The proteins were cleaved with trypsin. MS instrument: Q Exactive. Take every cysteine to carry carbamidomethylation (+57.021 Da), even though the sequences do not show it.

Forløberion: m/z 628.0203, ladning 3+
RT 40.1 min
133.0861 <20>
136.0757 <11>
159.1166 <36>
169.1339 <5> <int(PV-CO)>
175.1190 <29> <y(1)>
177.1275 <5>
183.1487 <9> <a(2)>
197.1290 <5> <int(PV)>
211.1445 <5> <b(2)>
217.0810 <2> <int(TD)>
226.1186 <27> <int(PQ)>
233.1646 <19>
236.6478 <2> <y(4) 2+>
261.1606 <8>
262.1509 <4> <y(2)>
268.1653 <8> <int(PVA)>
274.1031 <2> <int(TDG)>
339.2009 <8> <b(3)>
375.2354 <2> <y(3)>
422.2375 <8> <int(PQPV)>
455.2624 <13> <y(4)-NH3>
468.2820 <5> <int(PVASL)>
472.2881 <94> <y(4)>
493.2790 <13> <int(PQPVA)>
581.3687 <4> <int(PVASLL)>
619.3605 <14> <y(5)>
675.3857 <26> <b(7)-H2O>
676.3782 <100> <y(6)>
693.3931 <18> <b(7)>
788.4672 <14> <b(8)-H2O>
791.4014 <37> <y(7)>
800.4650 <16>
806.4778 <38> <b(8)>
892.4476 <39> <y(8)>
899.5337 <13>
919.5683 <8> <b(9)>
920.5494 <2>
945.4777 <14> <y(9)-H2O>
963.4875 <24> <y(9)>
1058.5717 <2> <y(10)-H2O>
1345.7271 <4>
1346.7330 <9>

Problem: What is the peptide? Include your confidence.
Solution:
  LPQPVASLLATDGFPISR: very strong, 99%

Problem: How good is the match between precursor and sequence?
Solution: The deviation from the calculated m/z of 628.0193 is +1.6 ppm.

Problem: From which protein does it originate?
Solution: DNAJ domain protein (LMXM_24_0520, E9AWP2), residues 567 to 584.

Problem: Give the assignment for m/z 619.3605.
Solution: For m/z 619.3605, the assignment is y(5): the last 5 residues (FPISR), charge 1+.